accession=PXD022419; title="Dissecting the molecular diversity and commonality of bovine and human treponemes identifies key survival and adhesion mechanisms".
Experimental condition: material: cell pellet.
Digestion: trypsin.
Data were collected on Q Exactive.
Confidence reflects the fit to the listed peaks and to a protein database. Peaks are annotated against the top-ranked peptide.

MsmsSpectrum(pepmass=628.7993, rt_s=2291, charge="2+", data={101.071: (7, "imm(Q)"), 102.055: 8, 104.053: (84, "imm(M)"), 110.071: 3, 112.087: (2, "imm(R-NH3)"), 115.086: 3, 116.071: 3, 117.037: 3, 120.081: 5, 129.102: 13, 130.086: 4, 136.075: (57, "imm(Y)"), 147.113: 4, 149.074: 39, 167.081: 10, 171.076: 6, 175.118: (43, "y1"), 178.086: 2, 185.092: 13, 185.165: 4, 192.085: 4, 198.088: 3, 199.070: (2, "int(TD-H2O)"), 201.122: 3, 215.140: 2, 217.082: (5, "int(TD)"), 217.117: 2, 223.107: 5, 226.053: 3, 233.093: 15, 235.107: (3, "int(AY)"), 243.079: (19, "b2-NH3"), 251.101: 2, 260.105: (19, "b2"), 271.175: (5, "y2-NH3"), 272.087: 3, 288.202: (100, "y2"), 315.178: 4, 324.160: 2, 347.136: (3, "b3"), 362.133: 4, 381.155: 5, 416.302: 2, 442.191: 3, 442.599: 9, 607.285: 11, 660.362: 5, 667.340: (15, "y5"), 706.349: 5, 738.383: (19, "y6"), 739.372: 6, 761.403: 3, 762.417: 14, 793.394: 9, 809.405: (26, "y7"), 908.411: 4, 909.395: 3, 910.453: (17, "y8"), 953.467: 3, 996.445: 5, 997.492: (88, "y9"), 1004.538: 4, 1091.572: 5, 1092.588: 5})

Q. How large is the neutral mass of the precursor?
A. Mass (neutral) 1255.584 Da, computed as (m/z − 1.00728) × 2.

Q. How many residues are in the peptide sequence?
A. A total of 11 residues.

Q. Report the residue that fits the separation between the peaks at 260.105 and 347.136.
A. Peak-to-peak difference 87.031; matches serine (S), residue mass 87.032.

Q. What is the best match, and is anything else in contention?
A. MQSTAAYTDIR
Confidence in the match: 99%
Next best: none close

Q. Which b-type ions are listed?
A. b2 and b3.

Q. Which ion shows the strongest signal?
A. The m/z 288.202 peak is y2, meaning the last 2 residues (IR), charge 1+.